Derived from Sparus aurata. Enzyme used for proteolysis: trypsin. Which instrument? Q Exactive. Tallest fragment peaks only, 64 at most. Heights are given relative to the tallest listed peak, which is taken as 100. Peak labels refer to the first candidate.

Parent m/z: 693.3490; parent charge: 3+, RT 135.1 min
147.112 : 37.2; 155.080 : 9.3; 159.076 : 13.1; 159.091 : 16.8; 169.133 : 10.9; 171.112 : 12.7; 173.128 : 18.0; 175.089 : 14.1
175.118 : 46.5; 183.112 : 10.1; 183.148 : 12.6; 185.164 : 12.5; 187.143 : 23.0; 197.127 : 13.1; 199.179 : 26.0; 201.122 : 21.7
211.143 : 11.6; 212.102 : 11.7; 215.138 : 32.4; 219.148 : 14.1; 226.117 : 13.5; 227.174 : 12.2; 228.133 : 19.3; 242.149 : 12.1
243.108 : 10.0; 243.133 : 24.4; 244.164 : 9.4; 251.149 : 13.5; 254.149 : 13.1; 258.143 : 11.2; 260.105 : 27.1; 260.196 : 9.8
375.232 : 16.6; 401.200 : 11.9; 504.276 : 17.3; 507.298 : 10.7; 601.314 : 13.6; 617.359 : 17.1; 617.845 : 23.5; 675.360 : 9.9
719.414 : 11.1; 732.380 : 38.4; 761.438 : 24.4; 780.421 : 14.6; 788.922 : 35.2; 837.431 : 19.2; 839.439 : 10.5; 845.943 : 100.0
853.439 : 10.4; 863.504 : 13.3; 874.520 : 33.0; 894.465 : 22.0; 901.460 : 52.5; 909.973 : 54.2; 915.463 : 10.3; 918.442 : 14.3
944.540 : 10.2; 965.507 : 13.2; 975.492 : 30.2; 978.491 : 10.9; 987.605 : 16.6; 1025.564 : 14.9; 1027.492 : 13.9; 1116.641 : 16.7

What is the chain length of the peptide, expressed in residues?
It has 18 residues.

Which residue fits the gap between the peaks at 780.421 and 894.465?
A gap of 114.044 fits asparagine (N), residue mass 114.043.

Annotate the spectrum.
175.118 is y1 +R | 375.232 is y3 +TV | 504.276 is y4 +E | 617.359 is y5 +L | 780.421 is y6 +Y | 894.465 is y7 +N | 965.507 is y8 +A | 617.845 is y10 2+ +RL | 675.360 is y11 2+ +D | 732.380 is y12 2+ +N | 788.922 is y13 2+ +L | 845.943 is y14 2+ +N | 909.973 is y15 2+ +Q | 975.492 is y16 2+ +M | 260.105 is b3 +GAM | 837.431 is y14-NH3 2+ | 901.460 is y15-NH3 2+ | 173.128 is TV-CO internal | 183.112 is TV-H2O internal | 201.122 is TV internal | 215.138 is LE-CO internal | 228.133 is NL internal | 243.108 is QN internal | 243.133 is LE internal

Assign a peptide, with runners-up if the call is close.
#1 GAMQNLNDRLANYLETVR (prob. 0.90)